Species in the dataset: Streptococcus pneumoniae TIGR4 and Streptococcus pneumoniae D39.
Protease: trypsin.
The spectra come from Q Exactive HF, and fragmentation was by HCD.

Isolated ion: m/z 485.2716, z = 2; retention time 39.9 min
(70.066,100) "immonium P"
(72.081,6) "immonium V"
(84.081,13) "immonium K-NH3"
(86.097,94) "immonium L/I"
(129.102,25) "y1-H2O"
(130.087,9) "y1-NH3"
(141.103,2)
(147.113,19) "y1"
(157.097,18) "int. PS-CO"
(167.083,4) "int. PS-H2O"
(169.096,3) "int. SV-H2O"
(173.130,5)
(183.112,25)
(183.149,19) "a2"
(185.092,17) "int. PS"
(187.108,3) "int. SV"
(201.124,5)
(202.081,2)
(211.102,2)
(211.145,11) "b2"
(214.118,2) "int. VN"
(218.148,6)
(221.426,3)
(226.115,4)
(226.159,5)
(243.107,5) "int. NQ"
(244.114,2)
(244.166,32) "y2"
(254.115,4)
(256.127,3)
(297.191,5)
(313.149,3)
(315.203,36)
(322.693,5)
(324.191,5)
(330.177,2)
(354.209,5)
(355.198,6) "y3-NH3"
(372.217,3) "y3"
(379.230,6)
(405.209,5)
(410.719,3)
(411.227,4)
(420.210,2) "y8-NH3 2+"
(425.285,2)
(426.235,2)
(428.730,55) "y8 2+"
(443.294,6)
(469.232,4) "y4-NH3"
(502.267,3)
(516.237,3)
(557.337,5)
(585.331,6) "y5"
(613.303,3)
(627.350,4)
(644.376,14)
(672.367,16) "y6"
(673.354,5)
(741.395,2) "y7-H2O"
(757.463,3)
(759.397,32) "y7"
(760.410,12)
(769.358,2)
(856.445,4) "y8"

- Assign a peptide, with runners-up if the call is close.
  LPSSVNQPK (secure, 99%)

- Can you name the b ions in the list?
  b2.

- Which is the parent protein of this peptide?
  Elongation factor Tu (tuf, Q04N79, Streptococcus pneumoniae), residues 40 to 48.

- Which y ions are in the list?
  y1, y2, y3, y5, y6, y7 and y8.